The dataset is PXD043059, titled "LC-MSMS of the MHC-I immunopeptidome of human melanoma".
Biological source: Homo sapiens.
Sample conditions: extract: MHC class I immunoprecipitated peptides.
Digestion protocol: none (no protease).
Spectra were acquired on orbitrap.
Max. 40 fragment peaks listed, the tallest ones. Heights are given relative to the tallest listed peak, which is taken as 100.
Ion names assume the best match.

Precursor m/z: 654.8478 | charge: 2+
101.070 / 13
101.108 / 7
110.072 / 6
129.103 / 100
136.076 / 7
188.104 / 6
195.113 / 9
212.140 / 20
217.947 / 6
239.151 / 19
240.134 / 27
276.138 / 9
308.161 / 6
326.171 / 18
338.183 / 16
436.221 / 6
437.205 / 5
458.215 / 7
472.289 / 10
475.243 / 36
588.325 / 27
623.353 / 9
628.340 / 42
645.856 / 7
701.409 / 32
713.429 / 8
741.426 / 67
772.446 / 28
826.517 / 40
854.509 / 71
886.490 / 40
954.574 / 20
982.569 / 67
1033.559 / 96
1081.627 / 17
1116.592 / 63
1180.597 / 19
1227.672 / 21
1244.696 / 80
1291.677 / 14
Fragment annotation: 338.183 -> y2+ +RY, 475.243 -> y3+ +H, 588.325 -> y4+ +I, 701.409 -> y5+ +L, 772.446 -> y6+ +A, 886.490 -> y7+ +N, 1033.559 -> y8+ +F, 1180.597 -> y9+ +M[+15.9949], 276.138 -> b2+ +KM[+15.9949], 458.215 -> y3-NH3+, 1116.592 -> y9-CH4SO+, 212.140 -> b2-CH4SO+, 101.108 -> a1+, 110.072 -> H immonium, 136.076 -> Y immonium
Candidate peptides:
1. KM[+15.9949]FNALIHRY	almost certain, 99%
PTMs: oxidation on M2
Monoisotopic mass: 1307.6809 Da
Precursor error: +0.1 ppm
Share of listed intensity explained: 38%
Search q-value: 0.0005
Organism: Homo sapiens
Observed mass: 1307.681 Da